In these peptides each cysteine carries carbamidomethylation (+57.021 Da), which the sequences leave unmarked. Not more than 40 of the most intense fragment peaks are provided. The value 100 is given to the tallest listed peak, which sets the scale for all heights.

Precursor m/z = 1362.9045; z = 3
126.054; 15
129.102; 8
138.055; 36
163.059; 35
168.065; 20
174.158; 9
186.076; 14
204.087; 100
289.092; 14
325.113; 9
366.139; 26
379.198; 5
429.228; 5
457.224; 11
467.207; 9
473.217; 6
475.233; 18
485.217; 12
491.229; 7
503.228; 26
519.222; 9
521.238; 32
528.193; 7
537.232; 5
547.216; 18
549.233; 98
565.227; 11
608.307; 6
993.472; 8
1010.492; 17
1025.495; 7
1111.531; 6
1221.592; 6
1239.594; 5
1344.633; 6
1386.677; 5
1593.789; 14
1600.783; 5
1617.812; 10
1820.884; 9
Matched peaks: 138.06 [ox HexNAc fragment], 168.07 [ox HexNAc-2H2O], 186.08 [ox HexNAc-H2O], 204.09 [ox HexNAc], 366.14 [ox HexHexNAc], 379.20 [y3], 528.19 [ox Hex2HexNAc], 608.31 [y5], 993.47 [b9-NH3], 1010.49 [b9], 1111.53 [b10], 1221.59 [b11-H2O], 1239.59 [b11], 1386.68 [b12], 1617.81 [Y0], 1820.88 [Y1]
Likeliest peptide: AYTINSFNVTQFNV with an N-glycan of about 2467 Da, composition not settled, taking the precursor as the M+2 isotope peak
Reliability: 90%

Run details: The proteins underwent trypsin digestion.